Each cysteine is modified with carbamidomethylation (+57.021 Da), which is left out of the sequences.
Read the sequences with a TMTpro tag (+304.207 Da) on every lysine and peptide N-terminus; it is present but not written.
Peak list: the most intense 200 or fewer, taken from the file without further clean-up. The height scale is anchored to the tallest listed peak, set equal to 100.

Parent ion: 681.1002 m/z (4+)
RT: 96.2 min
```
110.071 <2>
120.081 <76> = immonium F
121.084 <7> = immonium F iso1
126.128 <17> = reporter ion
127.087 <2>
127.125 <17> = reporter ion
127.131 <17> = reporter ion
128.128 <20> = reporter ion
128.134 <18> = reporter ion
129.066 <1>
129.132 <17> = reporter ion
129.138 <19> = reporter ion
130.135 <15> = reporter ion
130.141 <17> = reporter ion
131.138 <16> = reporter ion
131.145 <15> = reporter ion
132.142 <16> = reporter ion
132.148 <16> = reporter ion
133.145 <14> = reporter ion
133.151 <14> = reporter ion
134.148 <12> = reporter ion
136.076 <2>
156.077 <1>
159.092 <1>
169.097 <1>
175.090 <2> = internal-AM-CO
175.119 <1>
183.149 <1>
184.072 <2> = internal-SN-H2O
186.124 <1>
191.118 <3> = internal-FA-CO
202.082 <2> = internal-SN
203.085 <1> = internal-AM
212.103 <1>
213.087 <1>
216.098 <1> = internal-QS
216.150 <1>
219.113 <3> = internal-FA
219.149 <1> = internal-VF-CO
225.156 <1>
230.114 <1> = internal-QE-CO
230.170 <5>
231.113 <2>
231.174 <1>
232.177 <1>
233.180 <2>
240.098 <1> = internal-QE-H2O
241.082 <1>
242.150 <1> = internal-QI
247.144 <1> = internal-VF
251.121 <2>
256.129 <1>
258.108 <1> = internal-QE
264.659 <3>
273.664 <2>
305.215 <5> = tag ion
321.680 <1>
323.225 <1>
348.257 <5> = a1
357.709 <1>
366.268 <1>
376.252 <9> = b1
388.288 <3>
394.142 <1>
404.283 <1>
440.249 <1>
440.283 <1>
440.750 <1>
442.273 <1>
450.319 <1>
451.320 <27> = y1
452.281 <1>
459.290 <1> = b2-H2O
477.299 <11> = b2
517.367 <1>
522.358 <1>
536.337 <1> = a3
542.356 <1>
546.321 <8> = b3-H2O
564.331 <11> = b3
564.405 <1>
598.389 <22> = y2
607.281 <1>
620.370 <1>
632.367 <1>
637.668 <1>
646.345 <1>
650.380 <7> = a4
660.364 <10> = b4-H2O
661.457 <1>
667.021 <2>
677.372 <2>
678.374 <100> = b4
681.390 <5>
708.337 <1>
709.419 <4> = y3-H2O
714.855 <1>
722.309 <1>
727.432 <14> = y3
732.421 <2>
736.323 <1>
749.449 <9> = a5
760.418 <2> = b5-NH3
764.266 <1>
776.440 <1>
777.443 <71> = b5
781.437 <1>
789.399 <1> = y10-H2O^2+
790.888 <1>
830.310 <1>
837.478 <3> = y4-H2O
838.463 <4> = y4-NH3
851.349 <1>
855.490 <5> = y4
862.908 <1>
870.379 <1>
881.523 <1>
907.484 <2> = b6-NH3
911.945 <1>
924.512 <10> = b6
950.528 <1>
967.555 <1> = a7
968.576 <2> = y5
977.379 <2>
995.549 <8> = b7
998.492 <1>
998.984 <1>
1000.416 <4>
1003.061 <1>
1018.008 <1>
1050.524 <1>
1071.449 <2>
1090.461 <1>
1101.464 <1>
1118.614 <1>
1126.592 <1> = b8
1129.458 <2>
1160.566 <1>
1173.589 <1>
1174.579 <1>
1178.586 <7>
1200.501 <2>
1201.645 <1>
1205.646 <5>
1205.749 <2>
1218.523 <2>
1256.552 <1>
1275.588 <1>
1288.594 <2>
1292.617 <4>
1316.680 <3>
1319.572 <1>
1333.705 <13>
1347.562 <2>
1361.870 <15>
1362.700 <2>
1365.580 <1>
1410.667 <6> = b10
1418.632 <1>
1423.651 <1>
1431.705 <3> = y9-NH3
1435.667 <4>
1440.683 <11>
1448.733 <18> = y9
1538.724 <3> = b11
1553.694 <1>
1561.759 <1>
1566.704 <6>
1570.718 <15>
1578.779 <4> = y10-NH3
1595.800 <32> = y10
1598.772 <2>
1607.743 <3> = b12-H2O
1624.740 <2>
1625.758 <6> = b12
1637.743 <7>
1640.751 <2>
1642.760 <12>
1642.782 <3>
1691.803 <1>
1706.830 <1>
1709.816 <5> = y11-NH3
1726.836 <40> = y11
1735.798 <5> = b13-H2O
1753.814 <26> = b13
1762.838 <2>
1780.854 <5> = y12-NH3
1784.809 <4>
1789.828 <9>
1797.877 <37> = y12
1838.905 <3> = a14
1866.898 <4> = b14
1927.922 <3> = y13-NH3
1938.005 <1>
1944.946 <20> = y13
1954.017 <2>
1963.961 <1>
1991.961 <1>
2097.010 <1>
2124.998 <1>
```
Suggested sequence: ATSNVFAMFDQSQIQEFK + a sodium ion in place of a proton (+21.982 Da) (site open) - probable

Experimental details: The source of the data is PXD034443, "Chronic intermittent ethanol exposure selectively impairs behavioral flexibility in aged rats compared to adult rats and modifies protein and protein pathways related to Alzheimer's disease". Sample from Rattus norvegicus. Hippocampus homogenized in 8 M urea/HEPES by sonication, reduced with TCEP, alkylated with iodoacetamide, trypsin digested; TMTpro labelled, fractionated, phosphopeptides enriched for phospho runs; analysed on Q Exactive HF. Sample details: material: hippocampus; time: young adult (8 weeks old at start); tmt mix: ethanol gavage and water gavage rats; fraction: 10. Peptides were produced with trypsin as the protease. Note that the instrument was Q Exactive HF.